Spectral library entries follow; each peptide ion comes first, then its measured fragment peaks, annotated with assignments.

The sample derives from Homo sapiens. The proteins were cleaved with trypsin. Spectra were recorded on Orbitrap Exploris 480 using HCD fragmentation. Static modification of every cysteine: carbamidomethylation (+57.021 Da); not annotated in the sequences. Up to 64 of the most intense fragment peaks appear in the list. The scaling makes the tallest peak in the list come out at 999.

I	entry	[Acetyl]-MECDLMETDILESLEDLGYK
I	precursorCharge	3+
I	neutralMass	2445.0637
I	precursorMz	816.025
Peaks
{129.065, 117}, {129.101, 146} [y1-H2O],
{130.085, 124} [y1-NH3], {133.042, 188} [C(cam) immonium],
{136.075, 140} [Y immonium], {146.063, 588} [a1],
{147.076, 99} [y2-NH3++], {147.112, 270} [y1],
{173.128, 126} [internal SL-CO], {174.057, 692} [b1],
{199.071, 101} [internal TD-H2O], {201.122, 234} [internal SL],
{215.138, 129} [internal LE-CO], {217.080, 176} [internal TD],
{227.175, 80} [internal IL], {229.117, 135} [internal DL],
{243.133, 257} [internal LE], {261.089, 208} [internal ME],
{272.068, 123} [internal EC-H2O], {276.063, 357} [internal CD],
{290.080, 100} [internal EC], {296.085, 139},
{303.099, 386} [b2], {310.174, 259} [y2],
{312.154, 118} [internal TDI-H2O], {314.097, 150},
{320.126, 117}, {328.113, 94} [internal ETD-H2O],
{330.163, 189} [internal TDI], {346.121, 116} [internal ETD],
{358.159, 99} [internal LED], {361.155, 80},
{367.196, 574} [y3], {387.095, 462} [internal ECD-H2O],
{389.147, 317} [internal CDL], {405.105, 559} [internal ECD],
{445.191, 96} [internal SLED], {472.184, 122},
{477.160, 154} [internal METD], {480.278, 456} [y4],
{487.144, 135}, {500.178, 210},
{518.189, 167} [internal ECDL], {578.154, 535} [b4],
{590.246, 103}, {595.304, 444} [y5],
{631.215, 121}, {649.229, 170},
{691.238, 406} [b5], {706.337, 84} [y6-H2O],
{724.346, 555} [y6], {778.275, 105},
{837.428, 363} [y7], {865.302, 90},
{924.460, 999} [y8], {994.344, 185},
{1035.497, 241} [y9-H2O], {1053.504, 890} [y9],
{1107.437, 100}, {1166.588, 659} [y10],
{1279.670, 123} [y11], {1394.687, 104} [y12],
{1495.743, 92} [y13], {1496.747, 105} [y13 isotope]
Confidence in the match: confident